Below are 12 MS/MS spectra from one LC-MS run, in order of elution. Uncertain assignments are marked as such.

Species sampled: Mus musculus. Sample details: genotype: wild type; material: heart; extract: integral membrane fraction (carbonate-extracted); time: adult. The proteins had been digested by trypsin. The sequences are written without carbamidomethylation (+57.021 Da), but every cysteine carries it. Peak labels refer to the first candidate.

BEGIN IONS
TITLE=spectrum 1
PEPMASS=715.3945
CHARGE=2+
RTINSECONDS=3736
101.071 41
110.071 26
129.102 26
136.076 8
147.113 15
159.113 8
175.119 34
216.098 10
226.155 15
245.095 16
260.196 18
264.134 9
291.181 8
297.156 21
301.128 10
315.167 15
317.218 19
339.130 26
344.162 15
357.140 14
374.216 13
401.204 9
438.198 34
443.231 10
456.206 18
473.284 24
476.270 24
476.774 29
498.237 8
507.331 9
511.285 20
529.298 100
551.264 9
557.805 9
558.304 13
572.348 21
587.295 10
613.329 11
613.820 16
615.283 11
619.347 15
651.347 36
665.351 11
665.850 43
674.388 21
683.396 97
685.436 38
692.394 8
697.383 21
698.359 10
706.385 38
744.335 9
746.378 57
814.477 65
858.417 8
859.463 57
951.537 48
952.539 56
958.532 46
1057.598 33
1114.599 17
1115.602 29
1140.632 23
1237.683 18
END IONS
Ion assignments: y1 = 175.119, y7 = 746.378, y8 = 859.463, y9 = 958.532, y10 = 1057.598, y10(2+) = 529.298, y12(2+) = 651.347, b2 = 226.155, y11-CH4SO = 1140.632, y12-CH4SO = 1237.683, y12-CH4SO(2+) = 619.347, b5-CH4SO = 507.331, parent-CH4SO(2+) = 683.396, parent-H2O(2+) = 706.385, internal-PM[Oxidation]V = 344.162, internal-PM[Oxidation]VV = 443.231, imm(Q) = 101.071
Proposed peptide: KPM[Oxidation]VVLGSS[Formyl]ALQR
P(correct): 0.40
Lower-ranked matches: KPM[Oxidation]VVLGS[Formyl]SALQR [0.40]
These differ only in where the modification sits.
Neutral mass: 1428.774 Da

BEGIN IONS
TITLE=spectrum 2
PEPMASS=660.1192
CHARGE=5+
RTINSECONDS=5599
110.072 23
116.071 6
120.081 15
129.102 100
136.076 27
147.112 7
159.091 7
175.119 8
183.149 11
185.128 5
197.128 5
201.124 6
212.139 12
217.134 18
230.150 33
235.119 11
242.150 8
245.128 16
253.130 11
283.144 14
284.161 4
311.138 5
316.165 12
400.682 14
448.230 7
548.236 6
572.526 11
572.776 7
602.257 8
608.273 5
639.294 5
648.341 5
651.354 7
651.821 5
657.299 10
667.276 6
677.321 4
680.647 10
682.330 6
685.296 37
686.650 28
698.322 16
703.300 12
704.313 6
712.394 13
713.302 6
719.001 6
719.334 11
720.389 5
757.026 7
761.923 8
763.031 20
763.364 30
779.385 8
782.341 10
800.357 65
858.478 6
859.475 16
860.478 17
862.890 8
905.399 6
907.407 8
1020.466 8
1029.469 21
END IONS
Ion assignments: y1 = 116.071, y2 = 253.130, y5 = 602.257, y6 = 703.300, y7 = 800.357, y7(2+) = 400.682, b2 = 230.150, b20(3+) = 763.031, y2-H2O = 235.119, y6-H2O = 685.296, y7-H2O = 782.341, b2-H2O = 212.139, internal-PFA = 316.165, internal-NPHV = 448.230, internal-PTGYE = 548.236, imm(H) = 110.072, imm(F) = 120.081, imm(Y) = 136.076, imm(W) = 159.091, b20(3+) iso1 = 763.364
Proposed peptide: TKPFAW[Oxidation]GDGNHTLFHNPHVNPLPTGYEHP
P(correct): 0.15
Lower-ranked matches: TKP[Oxidation]FAWGDGNHTLFHNPHVNPLPTGYEHP [0.05]; TKPFAWGDGNHTLFHNPHVNP[Oxidation]LPTGYEHP [0.05]; TKPFAWGDGNHTLFHNP[Oxidation]HVNPLPTGYEHP [0.05]
These differ only in where the modification sits.
Neutral mass: 3295.560 Da

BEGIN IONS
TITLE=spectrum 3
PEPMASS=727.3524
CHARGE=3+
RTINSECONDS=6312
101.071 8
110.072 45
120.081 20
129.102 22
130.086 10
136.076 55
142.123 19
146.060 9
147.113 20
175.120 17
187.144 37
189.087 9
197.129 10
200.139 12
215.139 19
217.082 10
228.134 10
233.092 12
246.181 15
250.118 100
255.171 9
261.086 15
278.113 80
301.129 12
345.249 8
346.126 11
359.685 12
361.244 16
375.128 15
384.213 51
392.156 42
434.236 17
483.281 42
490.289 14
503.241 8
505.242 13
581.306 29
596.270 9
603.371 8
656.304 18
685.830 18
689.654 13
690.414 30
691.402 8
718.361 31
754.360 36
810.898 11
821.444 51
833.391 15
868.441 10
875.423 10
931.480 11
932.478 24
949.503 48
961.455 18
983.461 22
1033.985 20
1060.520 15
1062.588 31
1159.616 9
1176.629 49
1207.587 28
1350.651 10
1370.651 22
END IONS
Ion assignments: y1 = 175.120, y4 = 434.236, y5 = 581.306, y6 = 718.361, y6(2+) = 359.685, y7 = 833.391, y8 = 961.455, y9 = 1060.520, y10 = 1207.587, y11 = 1370.651, y11(2+) = 685.830, y12(2+) = 754.360, y13(2+) = 810.898, y14(2+) = 875.423, y16(2+) = 983.461, y17(2+) = 1033.985, b2 = 215.139, b2-H2O = 197.129, a2 = 187.144, internal-SEE = 346.126, imm(Q) = 101.071, imm(H) = 110.072, imm(F) = 120.081, imm(Y) = 136.076
Proposed peptide: ITSEELHYFVQN[Deamidated]HFTSAR
P(correct): 0.98
Mods: deamidation on N12
Share of listed intensity explained: 37%
Cleavages seen: 14 of 17
Neutral mass: 2179.035 Da

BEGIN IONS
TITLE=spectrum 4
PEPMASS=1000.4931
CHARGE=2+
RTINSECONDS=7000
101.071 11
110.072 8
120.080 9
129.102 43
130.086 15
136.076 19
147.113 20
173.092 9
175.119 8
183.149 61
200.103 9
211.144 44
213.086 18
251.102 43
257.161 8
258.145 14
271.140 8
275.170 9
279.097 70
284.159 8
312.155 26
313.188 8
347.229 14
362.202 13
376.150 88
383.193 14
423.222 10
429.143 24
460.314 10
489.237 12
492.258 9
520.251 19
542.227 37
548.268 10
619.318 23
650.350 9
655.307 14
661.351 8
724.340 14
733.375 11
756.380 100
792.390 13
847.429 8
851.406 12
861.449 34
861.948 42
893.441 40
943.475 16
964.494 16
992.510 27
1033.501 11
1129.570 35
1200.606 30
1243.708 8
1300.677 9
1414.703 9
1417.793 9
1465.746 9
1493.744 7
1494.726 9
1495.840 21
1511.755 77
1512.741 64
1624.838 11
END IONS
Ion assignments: y1 = 147.113, y2 = 275.170, y3 = 362.202, y5 = 548.268, y6 = 661.351, y7 = 792.390, y8 = 893.441, y9 = 992.510, y10 = 1129.570, y11 = 1200.606, y13 = 1414.703, y14 = 1511.755, y14(2+) = 756.380, y15 = 1624.838, y16(2+) = 861.449, b2 = 279.097, b3 = 376.150, b4 = 489.237, y1-H2O = 129.102, y1-NH3 = 130.086, y2-H2O = 257.161, y2-NH3 = 258.145, y14-H2O = 1493.744, y14-NH3 = 1494.726, a2 = 251.102, internal-PL-CO = 183.149, internal-PL = 211.144, internal-PD = 213.086, internal-PDV = 312.155, internal-PDVA = 383.193, internal-PLPD = 423.222, internal-PDVAH = 520.251, internal-PDVAHV = 619.318, imm(Q) = 101.071, imm(H) = 110.072, imm(Y) = 136.076, y16(2+) iso1 = 861.948
Proposed peptide: DYPLPDVAHVTMLS[Formyl]ASQK
P(correct): 0.85
Mods: formylation on S14
Share of listed intensity explained: 73%
Cleavages seen: 14 of 17
Neutral mass: 1998.972 Da

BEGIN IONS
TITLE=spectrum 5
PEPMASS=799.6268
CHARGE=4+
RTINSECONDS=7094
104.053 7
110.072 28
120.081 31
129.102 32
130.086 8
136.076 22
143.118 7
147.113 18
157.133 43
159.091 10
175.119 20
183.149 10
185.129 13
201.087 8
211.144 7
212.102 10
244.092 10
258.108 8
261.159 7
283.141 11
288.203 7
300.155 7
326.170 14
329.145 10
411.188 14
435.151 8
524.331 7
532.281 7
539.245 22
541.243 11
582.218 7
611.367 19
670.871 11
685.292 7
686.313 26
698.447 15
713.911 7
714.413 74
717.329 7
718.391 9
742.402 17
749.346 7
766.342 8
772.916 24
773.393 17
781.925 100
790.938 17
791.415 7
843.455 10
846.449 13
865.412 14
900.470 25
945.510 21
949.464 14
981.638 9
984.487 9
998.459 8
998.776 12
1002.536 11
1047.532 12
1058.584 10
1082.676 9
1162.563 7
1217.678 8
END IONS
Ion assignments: y1 = 175.119, y2 = 288.203, y4 = 524.331, y5 = 611.367, y6 = 742.402, y7 = 843.455, y8 = 900.470, y9 = 1047.532, y10 = 1162.563, b2 = 185.129, b3 = 300.155, b9-H2O = 998.459, a2 = 157.133, internal-IS[Formyl]P = 326.170, imm(M) = 104.053, imm(H) = 110.072, imm(F) = 120.081
Proposed peptide: AIS[Formyl]PDKDNFHFEVKDDFDFGTMSHVIR
P(correct): 0.30
Lower-ranked matches: [Formyl]-AISPDKDNFHFEVKDDFDFGTMSHVIR [0.05]
These differ only in where the modification sits.
Neutral mass: 3194.478 Da

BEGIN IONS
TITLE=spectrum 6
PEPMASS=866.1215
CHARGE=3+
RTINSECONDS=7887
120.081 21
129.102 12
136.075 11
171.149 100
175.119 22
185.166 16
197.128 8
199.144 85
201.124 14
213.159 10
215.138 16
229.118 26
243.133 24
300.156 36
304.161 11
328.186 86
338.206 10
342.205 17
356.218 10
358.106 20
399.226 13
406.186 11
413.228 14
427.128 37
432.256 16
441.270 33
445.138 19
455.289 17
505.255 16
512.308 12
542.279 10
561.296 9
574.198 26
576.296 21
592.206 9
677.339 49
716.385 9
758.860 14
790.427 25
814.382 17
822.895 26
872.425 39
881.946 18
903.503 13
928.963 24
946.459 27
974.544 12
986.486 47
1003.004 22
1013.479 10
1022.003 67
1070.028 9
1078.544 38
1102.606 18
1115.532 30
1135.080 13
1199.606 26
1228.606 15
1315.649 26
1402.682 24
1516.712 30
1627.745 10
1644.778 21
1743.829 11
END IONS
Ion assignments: y1 = 175.119, y2 = 304.161, y3 = 432.256, y4 = 561.296, y8 = 986.486, y9 = 1115.532, y10 = 1228.606, y11 = 1315.649, y12 = 1402.682, y13 = 1516.712, y13(2+) = 758.860, y14 = 1644.778, y14(2+) = 822.895, y15 = 1743.829, y15(2+) = 872.425, y16(2+) = 928.963, y18(2+) = 1022.003, y19(2+) = 1078.544, y20(2+) = 1135.080, y21(2+) = 1199.606, b2 = 199.144, b3 = 328.186, b4 = 441.270, y14-NH3 = 1627.745, y14-NH3(2+) = 814.382, y18-NH3(2+) = 1013.479, y19-NH3(2+) = 1070.028, a2 = 171.149, internal-IV-CO = 185.166, internal-SL = 201.124, internal-IV = 213.159, internal-EL-CO = 215.138, internal-VE = 229.118, internal-EL = 243.133, internal-LAD = 300.156, internal-ELL-H2O = 338.206, internal-ELL = 356.218, internal-ADIV = 399.226, internal-VELL = 455.289
Proposed peptide: VVELLADIVQNSSLED[Dehydrated]SQIEKER
P(correct): 0.55
Lower-ranked matches: VVELLADIVQNSSLEDS[Dehydrated]QIEKER [0.25]
These differ only in where the modification sits.
Neutral mass: 2595.343 Da

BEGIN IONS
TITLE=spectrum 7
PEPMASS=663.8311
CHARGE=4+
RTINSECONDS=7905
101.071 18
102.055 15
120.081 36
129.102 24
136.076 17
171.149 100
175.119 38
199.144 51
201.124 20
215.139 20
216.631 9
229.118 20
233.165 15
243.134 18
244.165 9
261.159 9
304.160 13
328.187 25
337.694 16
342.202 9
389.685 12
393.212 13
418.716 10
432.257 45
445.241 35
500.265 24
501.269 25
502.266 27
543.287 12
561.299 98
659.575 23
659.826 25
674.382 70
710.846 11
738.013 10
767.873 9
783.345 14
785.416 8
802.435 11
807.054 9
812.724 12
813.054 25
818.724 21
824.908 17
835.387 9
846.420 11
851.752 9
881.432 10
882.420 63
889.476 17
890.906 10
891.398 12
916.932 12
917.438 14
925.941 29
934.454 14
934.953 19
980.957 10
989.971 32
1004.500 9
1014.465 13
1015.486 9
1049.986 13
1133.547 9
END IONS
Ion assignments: y1 = 175.119, y2 = 304.160, y3 = 432.257, y3(2+) = 216.631, y4 = 561.299, y5 = 674.382, y5(2+) = 337.694, y6 = 802.435, y7 = 889.476, y7(2+) = 445.241, y8 = 1004.500, y9 = 1133.547, y12(2+) = 710.846, y13(2+) = 767.873, y15(2+) = 881.432, y17(2+) = 1014.465, y18(2+) = 1049.986, y19(3+) = 738.013, y21(3+) = 818.724, y22(3+) = 851.752, b2 = 199.144, b3 = 328.187, y4-H2O = 543.287, y6-NH3 = 785.416, y6-NH3(2+) = 393.212, a2 = 171.149, parent-NH3(4+) = 659.575, internal-SL = 201.124, internal-EL-CO = 215.139, internal-VE = 229.118, internal-EL = 243.134, internal-VEL = 342.202, imm(Q) = 101.071, imm(E) = 102.055, parent-NH3(4+) iso1 = 659.826
Proposed peptide: VVELLADIVQNSSLEDSQIEKER with a calcium ion in place of two protons (+37.947 Da); the site is not settled
P(correct): 0.90
Neutral mass: 2651.295 Da

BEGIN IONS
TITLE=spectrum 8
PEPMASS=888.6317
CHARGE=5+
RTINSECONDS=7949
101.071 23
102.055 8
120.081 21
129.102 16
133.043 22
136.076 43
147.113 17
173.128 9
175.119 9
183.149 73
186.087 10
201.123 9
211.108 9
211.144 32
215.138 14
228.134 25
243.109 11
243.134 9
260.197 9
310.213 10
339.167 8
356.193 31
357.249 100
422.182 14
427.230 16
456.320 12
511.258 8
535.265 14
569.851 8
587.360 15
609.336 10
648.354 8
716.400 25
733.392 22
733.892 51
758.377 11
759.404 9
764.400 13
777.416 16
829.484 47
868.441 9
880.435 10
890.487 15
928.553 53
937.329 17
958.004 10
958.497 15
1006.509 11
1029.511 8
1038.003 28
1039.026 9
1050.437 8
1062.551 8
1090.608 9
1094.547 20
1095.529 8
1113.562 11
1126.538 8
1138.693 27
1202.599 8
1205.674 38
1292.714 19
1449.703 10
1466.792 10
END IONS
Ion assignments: y1 = 147.113, y2 = 260.197, y3 = 357.249, y4 = 456.320, y5 = 587.360, y6 = 716.400, y7 = 829.484, y8 = 928.553, y10 = 1138.693, y10(2+) = 569.851, y17(2+) = 958.004, y18(2+) = 1038.003, y19(2+) = 1094.547, y21(2+) = 1202.599, b2 = 228.134, b3 = 356.193, b4 = 427.230, b10 = 1113.562, b14(2+) = 764.400, b20(2+) = 1126.538, y1-H2O = 129.102, y18-NH3(2+) = 1029.511, y19-CH4SO(2+) = 1062.551, b2-NH3 = 211.108, b3-NH3 = 339.167, b5-NH3 = 511.258, b6-H2O = 609.336, internal-TV-CO = 173.128, internal-PI-CO = 183.149, internal-GQ = 186.087, internal-TV = 201.123, internal-PI = 211.144, internal-EI-CO = 215.138, internal-NQ = 243.109, internal-EI = 243.134, internal-PIV = 310.213, imm(Q) = 101.071, imm(E) = 102.055, imm(F) = 120.081, imm(C(cam)) = 133.043, imm(Y) = 136.076, y17(2+) iso1 = 958.497
Proposed peptide: LNQATVTS[Formyl]NRPGLFYGQCSEICGSNHSFM[Oxidation]PIVLEMVPLK
P(correct): 0.25
Lower-ranked matches: LNQATVT[Formyl]SNRPGLFYGQCSEICGSNHSFM[Oxidation]PIVLEMVPLK [0.15]
These differ only in where the modification sits.
Neutral mass: 4438.122 Da

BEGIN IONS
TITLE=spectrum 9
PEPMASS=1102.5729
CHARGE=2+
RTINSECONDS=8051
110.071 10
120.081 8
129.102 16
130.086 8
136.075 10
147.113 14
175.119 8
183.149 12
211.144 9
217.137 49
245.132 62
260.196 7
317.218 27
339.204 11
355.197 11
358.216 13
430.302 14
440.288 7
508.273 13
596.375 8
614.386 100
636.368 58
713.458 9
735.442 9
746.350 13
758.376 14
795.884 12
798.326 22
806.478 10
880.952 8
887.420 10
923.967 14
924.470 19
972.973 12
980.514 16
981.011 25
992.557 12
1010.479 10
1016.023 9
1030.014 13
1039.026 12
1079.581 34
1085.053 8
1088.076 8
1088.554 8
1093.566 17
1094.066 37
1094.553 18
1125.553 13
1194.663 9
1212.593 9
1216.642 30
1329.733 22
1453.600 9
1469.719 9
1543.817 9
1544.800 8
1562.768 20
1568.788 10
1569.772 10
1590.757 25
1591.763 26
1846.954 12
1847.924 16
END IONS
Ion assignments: no assignments
Proposed peptide: no confident match
Neutral mass: 2203.131 Da

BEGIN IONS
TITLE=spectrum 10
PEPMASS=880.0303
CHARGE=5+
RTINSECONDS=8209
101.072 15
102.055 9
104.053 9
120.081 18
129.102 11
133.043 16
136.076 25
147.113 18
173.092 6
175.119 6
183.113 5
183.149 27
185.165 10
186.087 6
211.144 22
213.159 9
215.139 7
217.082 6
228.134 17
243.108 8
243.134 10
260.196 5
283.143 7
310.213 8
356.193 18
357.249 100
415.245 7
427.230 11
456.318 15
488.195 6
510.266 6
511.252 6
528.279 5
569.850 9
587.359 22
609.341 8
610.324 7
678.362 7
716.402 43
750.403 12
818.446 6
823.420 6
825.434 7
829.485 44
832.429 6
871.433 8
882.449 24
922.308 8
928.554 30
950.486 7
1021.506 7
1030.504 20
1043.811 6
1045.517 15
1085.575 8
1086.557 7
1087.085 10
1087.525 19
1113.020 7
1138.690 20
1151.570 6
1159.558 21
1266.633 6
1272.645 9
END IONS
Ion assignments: y1 = 147.113, y2 = 260.196, y3 = 357.249, y4 = 456.318, y5 = 587.359, y6 = 716.402, y7 = 829.485, y7(2+) = 415.245, y8 = 928.554, y10 = 1138.690, y10(2+) = 569.850, y17(2+) = 950.486, y18(2+) = 1030.504, y20(2+) = 1151.570, b2 = 228.134, b3 = 356.193, b4 = 427.230, b5 = 528.279, b10 = 1085.575, b14(2+) = 750.403, y1-H2O = 129.102, y18-H2O(2+) = 1021.506, b5-H2O = 510.266, b5-NH3 = 511.252, b6-H2O = 609.341, b6-NH3 = 610.324, b15-NH3(2+) = 823.420, internal-AT = 173.092, internal-PI-CO = 183.149, internal-IV-CO = 185.165, internal-GQ = 186.087, internal-PI = 211.144, internal-IV = 213.159, internal-EI-CO = 215.139, internal-SE = 217.082, internal-NQ = 243.108, internal-EI = 243.134, internal-PIV = 310.213, imm(Q) = 101.072, imm(E) = 102.055, imm(M) = 104.053, imm(F) = 120.081, imm(C(cam)) = 133.043, imm(Y) = 136.076
Proposed peptide: LNQATVTSNRPGLFYGQCSEICGSN[Deamidated]HSFMPIVLEMVPLK
P(correct): 0.75
Neutral mass: 4395.115 Da

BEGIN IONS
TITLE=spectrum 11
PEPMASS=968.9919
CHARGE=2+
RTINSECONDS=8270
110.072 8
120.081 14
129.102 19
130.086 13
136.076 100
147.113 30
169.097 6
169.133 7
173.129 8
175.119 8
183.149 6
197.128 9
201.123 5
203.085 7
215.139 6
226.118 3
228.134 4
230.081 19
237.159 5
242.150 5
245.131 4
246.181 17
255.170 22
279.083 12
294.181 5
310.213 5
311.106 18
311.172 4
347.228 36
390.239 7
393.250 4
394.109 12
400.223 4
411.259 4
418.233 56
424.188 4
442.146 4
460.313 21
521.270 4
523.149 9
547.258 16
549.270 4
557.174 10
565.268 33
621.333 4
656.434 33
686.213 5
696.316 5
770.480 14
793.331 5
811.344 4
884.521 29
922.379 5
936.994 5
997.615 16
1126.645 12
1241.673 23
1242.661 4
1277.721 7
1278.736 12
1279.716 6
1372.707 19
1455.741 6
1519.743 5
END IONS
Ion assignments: y1 = 147.113, y2 = 246.181, y3 = 347.228, y4 = 460.313, y6 = 656.434, y7 = 770.480, y8 = 884.521, y10 = 1126.645, y11 = 1241.673, y12 = 1372.707, y13 = 1519.743, b2 = 255.170, b3 = 418.233, b4 = 565.268, b6 = 811.344, y1-H2O = 129.102, y1-NH3 = 130.086, y13-CH4SO = 1455.741, b2-H2O = 237.159, b3-H2O = 400.223, b4-H2O = 547.258, b6-H2O = 793.331, a3 = 390.239, parent-CH4SO(2+) = 936.994, internal-PV-CO = 169.133, internal-TV-CO = 173.129, internal-PV = 197.128, internal-TV = 201.123, internal-LT = 215.139, internal-IN = 228.134, internal-M[Oxidation]M = 279.083, internal-PVL = 310.213, internal-YM[Oxidation] = 311.106, internal-NPV = 311.172, internal-M[Oxidation]MD = 394.109, internal-PVLT = 411.259, internal-LYM[Oxidation] = 424.188, internal-YM[Oxidation]M = 442.146, internal-M[Oxidation]MDE = 523.149, internal-YM[Oxidation]MD = 557.174, imm(Y) = 136.076
Proposed peptide: [Formyl]-ILYM[Oxidation]MDEINNPVLTVK
P(correct): 0.80
Neutral mass: 1935.969 Da

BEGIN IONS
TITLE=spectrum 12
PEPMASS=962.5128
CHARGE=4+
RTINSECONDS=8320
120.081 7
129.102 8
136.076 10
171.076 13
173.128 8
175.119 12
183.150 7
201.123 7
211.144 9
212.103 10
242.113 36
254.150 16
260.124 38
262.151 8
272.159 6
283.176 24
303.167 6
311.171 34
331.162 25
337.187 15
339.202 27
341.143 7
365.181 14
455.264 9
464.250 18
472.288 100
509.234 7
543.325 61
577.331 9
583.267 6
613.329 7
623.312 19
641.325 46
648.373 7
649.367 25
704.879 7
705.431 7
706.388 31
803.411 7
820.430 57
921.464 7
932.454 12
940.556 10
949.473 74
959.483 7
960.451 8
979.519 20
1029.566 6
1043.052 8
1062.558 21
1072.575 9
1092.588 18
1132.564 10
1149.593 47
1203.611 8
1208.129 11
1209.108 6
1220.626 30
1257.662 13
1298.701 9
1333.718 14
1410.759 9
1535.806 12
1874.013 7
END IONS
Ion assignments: y1 = 175.119, y2 = 262.151, y4 = 472.288, y5 = 543.325, y6 = 706.388, y7 = 820.430, y8 = 949.473, y9 = 1062.558, y10 = 1149.593, y11 = 1220.626, y12 = 1333.718, b3 = 260.124, b4 = 331.162, b8 = 641.325, b11 = 979.519, b24(2+) = 1208.129, b25(2+) = 1257.662, y4-NH3 = 455.264, y7-NH3 = 803.411, y8-NH3 = 932.454, y10-NH3 = 1132.564, y11-NH3 = 1203.611, b2-H2O = 171.076, b3-H2O = 242.113, b8-H2O = 623.312, a4 = 303.167, a8 = 613.329, internal-SL-CO = 173.128, internal-PL-CO = 183.150, internal-SL = 201.123, internal-PL = 211.144, internal-PGG = 212.103, internal-GVP = 254.150, internal-IAS = 272.159, internal-PGGV = 311.171, internal-PLQ = 339.202, internal-PQD = 341.143, internal-LPN[Ammonia-loss]G = 365.181, internal-PN[Ammonia-loss]GLV = 464.250, internal-PN[Ammonia-loss]GLVI = 577.331, imm(F) = 120.081, imm(Y) = 136.076
Proposed peptide: TSAAPGGVPLQPQDLEFTKLPN[Ammonia-loss]GLVIASLENYAPLSR
P(correct): 0.15
Lower-ranked matches: TSAAPGGVPLQPQ[Ammonia-loss]DLEFTKLPNGLVIASLENYAPLSR [0.15]
These differ only in where the modification sits.
Neutral mass: 3846.022 Da